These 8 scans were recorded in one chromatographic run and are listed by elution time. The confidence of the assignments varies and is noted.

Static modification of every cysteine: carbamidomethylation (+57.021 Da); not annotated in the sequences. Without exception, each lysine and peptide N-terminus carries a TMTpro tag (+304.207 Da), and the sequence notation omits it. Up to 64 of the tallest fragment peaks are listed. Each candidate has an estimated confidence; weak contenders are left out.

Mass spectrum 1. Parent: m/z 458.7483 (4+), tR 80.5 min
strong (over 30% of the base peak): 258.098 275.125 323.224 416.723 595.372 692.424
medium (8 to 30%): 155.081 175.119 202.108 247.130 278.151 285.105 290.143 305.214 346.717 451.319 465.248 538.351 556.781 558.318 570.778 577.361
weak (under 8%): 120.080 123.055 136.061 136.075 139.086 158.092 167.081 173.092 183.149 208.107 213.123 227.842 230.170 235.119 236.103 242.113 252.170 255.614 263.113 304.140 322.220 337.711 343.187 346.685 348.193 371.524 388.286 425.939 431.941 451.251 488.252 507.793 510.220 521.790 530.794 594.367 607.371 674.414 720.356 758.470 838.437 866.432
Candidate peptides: {"HHPSS(ph)PLPGSK": "80%", "HHPS(ph)SPLPGSK": "20%"}
Fragment assignments (best match): 242.113 is int. PGS, 305.214 is intact tag, 337.711 is y4-H2O(2+), 346.717 is y4(2+), 416.723 is b5-H3PO4(2+), 451.319 is y1, 465.248 is b6-H3PO4(2+), 521.790 is b7-H3PO4(2+), 538.351 is y2, 570.778 is b7(2+), 577.361 is y3-H2O, 595.372 is y3, 674.414 is y4-H2O, 692.424 is y4

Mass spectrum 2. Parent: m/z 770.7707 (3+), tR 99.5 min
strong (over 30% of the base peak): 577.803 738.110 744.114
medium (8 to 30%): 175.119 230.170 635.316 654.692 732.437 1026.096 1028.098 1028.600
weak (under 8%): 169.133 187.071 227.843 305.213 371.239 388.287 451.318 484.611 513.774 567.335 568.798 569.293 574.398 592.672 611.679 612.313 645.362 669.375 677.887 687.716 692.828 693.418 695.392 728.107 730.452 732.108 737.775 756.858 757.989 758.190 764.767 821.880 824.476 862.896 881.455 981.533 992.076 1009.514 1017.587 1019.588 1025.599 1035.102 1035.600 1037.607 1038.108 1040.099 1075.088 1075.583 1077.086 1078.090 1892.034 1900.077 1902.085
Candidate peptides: {"IRS(ph)SVEKENQK": "45%", "IRSS(ph)VEKENQK": "45%"}
Fragment assignments (best match): 305.213 is intact tag, 451.318 is y1, 574.398 is b2, 693.418 is y3, 730.452 is b4-H3PO4, 738.110 is p-H3PO4(3+), 764.767 is p-H2O(3+)

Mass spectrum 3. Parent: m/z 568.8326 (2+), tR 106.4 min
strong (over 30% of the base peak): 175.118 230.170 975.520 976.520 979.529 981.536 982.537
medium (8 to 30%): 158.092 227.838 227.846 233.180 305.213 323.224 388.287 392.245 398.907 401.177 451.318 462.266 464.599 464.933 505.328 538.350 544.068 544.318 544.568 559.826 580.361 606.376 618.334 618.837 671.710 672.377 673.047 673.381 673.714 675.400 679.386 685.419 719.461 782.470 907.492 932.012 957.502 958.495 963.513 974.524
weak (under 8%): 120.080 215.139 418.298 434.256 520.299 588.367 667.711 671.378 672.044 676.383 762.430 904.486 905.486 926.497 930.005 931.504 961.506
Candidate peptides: {"LQESLSR": "35%", "LQESISR": "35%", "LEQTSVR": "20%"}
Fragment assignments (best match): 158.092 is y1-NH3, 175.118 is y1, 305.213 is intact tag, 418.298 is b1, 462.266 is y4, 559.826 is p-H2O(2+), 675.400 is b3, 762.430 is b4

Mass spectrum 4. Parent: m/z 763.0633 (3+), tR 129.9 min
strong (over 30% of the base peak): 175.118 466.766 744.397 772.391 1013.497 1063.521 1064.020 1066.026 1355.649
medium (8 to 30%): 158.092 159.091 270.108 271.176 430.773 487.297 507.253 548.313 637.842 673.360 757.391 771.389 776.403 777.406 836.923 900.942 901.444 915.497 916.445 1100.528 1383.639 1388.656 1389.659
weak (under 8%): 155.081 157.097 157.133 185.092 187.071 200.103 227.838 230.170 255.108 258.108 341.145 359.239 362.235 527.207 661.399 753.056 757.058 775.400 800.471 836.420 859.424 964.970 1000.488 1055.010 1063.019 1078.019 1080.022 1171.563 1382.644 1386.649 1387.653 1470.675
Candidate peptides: {"GWLRDPSASPGDAGEQAIR": "99%"}
Fragment assignments: 155.081 is int. PG, 157.097 is int. PS-CO, 158.092 is y1-NH3, 159.091 is immonium W, 175.118 is y1, 185.092 is int. PS, 187.071 is int. DA, 200.103 is int. QA, 258.108 is int. EQ, 270.108 is int. PGD, 271.176 is y2-NH3, 341.145 is int. PGDA, 359.239 is y3, 362.235 is b1, 466.766 is b5(2+), 487.297 is y4, 507.253 is y10(2+), 527.207 is int. PGDAGE, 548.313 is b2, 637.842 is b9(2+), 661.399 is b3, 673.360 is y6, 744.397 is y7, 757.058 is p-H2O(3+), 757.391 is p-NH3(3+), 772.391 is b12(2+), 800.471 is b4-NH3, 836.420 is b14(2+), 836.923 is b14(2+) M+1, 859.424 is y8, 900.942 is b15(2+), 901.444 is b15(2+) M+1, 915.497 is b5-NH3, 916.445 is y9, 964.970 is b16(2+), 1000.488 is b17(2+), 1013.497 is y10, 1100.528 is y11, 1171.563 is y12, 1355.649 is y14, 1470.675 is y15

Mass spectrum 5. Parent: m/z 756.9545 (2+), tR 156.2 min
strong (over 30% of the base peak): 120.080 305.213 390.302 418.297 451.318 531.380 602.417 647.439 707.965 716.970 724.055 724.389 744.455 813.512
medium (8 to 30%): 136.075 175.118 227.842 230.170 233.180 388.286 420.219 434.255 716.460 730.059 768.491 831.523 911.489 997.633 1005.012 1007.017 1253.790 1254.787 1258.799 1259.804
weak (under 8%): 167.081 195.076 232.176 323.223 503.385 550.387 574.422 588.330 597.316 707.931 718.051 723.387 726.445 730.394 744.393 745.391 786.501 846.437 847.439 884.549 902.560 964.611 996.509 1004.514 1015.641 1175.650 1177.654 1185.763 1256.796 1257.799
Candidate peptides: {"IIAPS(ph)PVK": "99%"}
Fragment assignments: 305.213 is intact tag, 390.302 is a1, 418.297 is b1, 451.318 is y1, 503.385 is a2, 531.380 is b2, 550.387 is y2, 574.422 is a3, 602.417 is b3, 647.439 is y3, 707.965 is p-H3PO4(2+), 716.460 is y4-H3PO4, 768.491 is b5-H3PO4, 813.512 is y5-H3PO4, 884.549 is y6-H3PO4, 911.489 is y5, 964.611 is b7-H3PO4, 997.633 is y7-H3PO4

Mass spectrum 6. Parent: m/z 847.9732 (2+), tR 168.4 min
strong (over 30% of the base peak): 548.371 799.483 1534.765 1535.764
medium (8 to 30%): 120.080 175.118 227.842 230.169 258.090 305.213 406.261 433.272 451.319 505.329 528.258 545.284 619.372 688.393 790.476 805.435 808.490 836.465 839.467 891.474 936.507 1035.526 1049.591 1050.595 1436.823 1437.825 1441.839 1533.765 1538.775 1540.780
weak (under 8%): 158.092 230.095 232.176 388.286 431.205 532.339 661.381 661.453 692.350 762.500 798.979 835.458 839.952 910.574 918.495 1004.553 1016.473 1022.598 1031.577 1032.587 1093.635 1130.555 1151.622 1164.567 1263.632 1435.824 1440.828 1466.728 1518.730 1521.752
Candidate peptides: {"TVNS(ph)FTIPK": "99%"}
Fragment assignments: 120.080 is immonium F, 305.213 is intact tag, 406.261 is b1, 451.319 is y1, 505.329 is b2, 548.371 is y2, 619.372 is b3, 661.453 is y3, 688.393 is b4-H3PO4, 762.500 is y4, 798.979 is p-H3PO4(2+), 835.458 is b5-H3PO4, 936.507 is b6-H3PO4, 1016.473 is b6-H2O, 1049.591 is b7-H3PO4
Looks chimeric with: QVETELFPCLR, charge 2, m/z 848.45; its peaks: 175.118 is y1, 532.339 is b2, 545.284 is y4, 661.381 is b3, 692.350 is y5, 805.435 is y6, 891.474 is b5, 1004.553 is b6, 1035.526 is y8, 1151.622 is b7, 1164.567 is y9, 1263.632 is y10

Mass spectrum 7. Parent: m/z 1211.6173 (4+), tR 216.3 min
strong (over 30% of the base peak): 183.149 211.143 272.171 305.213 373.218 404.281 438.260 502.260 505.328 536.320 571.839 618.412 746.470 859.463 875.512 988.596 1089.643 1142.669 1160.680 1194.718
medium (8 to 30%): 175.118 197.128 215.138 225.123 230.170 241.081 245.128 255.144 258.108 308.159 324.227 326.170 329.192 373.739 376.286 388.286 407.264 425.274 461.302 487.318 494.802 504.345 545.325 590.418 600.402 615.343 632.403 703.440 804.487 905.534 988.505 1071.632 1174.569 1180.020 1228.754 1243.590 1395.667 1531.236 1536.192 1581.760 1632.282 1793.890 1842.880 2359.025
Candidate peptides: {"VTIQELTAPLLTTAQAKPGETQEEETNS(ph)GEEPFIETPR": "80%", "VTIQELTAPLLTTAQAKPGETQEEET(ph)NSGEEPFIETPR": "10%", "VTIQELTAPLLTTAQAKPGET(ph)QEEETNSGEEPFIETPR": "5%"}
Fragment assignments (best match): 175.118 is y1, 183.149 is int. PL-CO, 197.128 is int. TI-H2O, 211.143 is int. PL, 215.138 is int. TI, 245.128 is int. PF, 255.144 is y2-NH3, 258.108 is int. QE, 272.171 is y2, 305.213 is intact tag, 324.227 is int. PLL, 373.218 is y3, 376.286 is a1, 404.281 is b1, 425.274 is int. PLLT, 487.318 is b2-H2O, 502.260 is y4, 504.345 is int. AK, 505.328 is b2, 590.418 is a3, 600.402 is b3-H2O, 615.343 is y5, 618.412 is b3, 632.403 is int. QAK, 703.440 is int. AQAK, 746.470 is b4, 859.463 is y7, 875.512 is b5, 988.505 is y8, 988.596 is b6, 1071.632 is b7-H2O, 1089.643 is b7, 1142.669 is b8-H2O, 1160.680 is b8, 1174.569 is y10, 1194.718 is b17(2+), 1243.590 is y11-H3PO4, 1395.667 is y22-H3PO4(2+)

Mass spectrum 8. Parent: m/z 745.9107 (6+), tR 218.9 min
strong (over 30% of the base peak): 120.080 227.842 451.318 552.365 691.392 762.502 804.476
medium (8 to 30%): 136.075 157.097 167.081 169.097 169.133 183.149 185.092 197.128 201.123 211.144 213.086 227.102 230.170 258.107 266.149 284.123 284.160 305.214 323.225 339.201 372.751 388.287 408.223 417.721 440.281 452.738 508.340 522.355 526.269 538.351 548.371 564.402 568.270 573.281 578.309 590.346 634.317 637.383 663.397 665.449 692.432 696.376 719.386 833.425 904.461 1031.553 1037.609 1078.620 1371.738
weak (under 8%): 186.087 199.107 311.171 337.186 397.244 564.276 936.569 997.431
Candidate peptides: {"ESGLLPVGGQEPPAAATSLLLPIQS(ph)PEPSVITSSPLTK": "35%", "ESGLLPVGGQEPPAAATS(ph)LLLPIQSPEPSVITSSPLTK": "30%", "ESGLLPVGGQEPPAAAT(ph)SLLLPIQSPEPSVITSSPLTK": "15%", "ESGLLPVGGQEPPAAATSLLLPIQSPEPS(ph)VITSSPLTK": "5%"}
Fragment assignments (best match): 266.149 is int. PPA, 284.160 is int. PSV, 305.214 is intact tag, 311.171 is int. PVGG, 337.186 is int. PPAA, 339.201 is int. PIQ, 372.751 is y4-H2O(2+), 397.244 is int. PSVI, 408.223 is int. PPAAA, 451.318 is y1, 552.365 is y2, 568.270 is int. PVGGQE, 578.309 is b3, 663.397 is a4, 665.449 is y3, 691.392 is b4, 762.502 is y4, 804.476 is b5, 936.569 is y6, 1037.609 is y7, 1371.738 is b11

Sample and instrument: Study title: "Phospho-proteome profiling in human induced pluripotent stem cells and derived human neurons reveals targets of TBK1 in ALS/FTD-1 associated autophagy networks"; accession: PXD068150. The biological source of the sample is Homo sapiens. The study identifies TBK1 phosphorylation targets linked to ALS/FTD by comparing isogenic induced pluripotent stem cell lines with different TBK1 genotypes, both as proliferating stem cells and as induced excitatory neurons. Samples were multiplexed with TMTpro 18-plex labels and analysed by phosphoproteomics normalised to protein abundance. The sample: method: TMTpro 18-plex, Orbitrap HCD MS2. Proteins were digested with trypsin. The fragmentation method was HCD.